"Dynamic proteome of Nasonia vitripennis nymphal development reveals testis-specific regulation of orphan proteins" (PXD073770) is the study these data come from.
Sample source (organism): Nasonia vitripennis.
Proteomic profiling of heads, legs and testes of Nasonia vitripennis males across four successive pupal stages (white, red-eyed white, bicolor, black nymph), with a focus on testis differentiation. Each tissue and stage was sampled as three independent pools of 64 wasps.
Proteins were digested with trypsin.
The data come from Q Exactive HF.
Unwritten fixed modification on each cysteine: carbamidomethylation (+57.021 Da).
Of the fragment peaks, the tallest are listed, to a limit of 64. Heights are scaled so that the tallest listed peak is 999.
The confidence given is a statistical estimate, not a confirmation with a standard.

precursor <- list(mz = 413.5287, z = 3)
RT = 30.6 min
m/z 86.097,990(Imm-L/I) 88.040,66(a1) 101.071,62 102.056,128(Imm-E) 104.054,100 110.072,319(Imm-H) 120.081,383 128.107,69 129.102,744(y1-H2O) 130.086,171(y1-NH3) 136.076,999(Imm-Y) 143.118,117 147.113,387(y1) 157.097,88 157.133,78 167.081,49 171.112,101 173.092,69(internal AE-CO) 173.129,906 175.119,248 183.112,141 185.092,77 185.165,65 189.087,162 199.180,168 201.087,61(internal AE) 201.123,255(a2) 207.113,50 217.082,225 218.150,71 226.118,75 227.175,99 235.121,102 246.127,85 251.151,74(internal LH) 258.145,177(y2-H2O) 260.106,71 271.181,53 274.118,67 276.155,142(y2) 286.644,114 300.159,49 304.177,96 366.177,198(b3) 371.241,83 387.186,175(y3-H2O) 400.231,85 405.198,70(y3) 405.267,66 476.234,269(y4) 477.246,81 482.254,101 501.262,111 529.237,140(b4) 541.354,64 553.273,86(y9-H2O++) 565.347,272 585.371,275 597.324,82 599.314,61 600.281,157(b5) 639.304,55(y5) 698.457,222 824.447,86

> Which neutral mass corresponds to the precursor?
1237.564 Da; that is (m/z − 1.00728) times 3.

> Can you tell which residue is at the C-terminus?
That is lysine (K).

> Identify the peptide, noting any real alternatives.
DLHYAYAEEK
ID confidence: confident, 99%